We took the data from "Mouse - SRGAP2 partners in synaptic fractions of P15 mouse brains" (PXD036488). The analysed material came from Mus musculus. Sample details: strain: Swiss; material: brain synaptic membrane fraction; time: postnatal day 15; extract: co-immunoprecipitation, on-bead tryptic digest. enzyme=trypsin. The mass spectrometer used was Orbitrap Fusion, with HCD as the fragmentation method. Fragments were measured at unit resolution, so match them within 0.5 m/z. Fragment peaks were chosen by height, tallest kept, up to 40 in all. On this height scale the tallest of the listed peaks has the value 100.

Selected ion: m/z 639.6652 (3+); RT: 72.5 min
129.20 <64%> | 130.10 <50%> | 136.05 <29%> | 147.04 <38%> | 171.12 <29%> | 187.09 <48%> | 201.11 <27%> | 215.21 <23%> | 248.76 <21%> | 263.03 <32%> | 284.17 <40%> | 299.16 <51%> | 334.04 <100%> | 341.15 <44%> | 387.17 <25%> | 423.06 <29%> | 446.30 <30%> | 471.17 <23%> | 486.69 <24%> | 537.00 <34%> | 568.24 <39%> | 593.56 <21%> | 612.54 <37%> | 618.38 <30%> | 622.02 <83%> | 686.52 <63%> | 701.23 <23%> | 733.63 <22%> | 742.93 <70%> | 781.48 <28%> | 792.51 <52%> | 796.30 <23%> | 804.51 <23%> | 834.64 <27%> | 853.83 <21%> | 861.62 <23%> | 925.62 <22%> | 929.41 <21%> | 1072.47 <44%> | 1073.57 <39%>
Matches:
  ADM[Oxidation]VIEAVFEDLGVKHK, probability 0.99
Modifications: oxidation on M3 | Elemental formula: C85H137N21O27S | Calculated monoisotopic mass: 1915.9713 Da | Error: +1.3 ppm | Matched intensity: 50% | Measured neutral mass: 1915.974 Da
Annotated peaks:
334.04	b3
622.02	y11 2+
742.93	y13 2+
686.52	y12 2+
792.51	y14 2+
187.09	b2
341.15	y6 2+
1072.47	y9
284.17	y2
568.24	y5
147.04	y1
537.00	y9 2+
423.06	b8 2+
796.30	y7
925.62	y8